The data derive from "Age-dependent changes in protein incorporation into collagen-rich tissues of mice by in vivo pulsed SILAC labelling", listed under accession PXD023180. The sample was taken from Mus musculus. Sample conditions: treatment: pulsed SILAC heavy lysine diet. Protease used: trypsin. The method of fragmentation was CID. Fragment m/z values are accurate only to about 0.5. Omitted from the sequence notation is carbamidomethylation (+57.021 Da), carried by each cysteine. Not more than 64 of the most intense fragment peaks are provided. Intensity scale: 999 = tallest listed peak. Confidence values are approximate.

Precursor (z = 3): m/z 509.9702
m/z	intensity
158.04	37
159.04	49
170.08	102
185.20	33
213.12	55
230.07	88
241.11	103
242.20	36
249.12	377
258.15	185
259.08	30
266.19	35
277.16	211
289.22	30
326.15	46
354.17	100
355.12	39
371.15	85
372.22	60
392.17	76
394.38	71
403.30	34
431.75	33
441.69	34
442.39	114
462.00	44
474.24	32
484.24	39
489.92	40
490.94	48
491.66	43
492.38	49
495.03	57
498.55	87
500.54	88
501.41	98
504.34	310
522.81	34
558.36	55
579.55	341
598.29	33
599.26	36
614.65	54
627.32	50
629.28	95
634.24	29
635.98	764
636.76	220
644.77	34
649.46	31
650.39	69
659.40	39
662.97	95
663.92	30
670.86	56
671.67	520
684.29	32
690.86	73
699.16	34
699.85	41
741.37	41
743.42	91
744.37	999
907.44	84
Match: WALLQEQGTK[Label:13C(6)]TIK[Label:13C(6)]
Confidence: 99%
Modified residues: a heavy SILAC label on K10 and a heavy SILAC label on K13
Formula: C57[13C]12H114N18O20
Share of listed intensity explained: 43%
Backbone bonds with an ion: 8 of 12
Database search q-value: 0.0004
Protein match: Keratin, type II cytoskeletal 5 (Krt5, Q922U2)
Peak assignments:
230.07,a2
249.12,y2-NH3
258.15,b2
266.19,y2
371.15,b3 or b6^2
394.38,y7^2
484.24,b4
501.41,y4
504.34,prec-H2O^3
522.81,y9^2
579.55,y10^2
635.98,y11^2
659.40,y6
671.67,y12^2
741.37,b6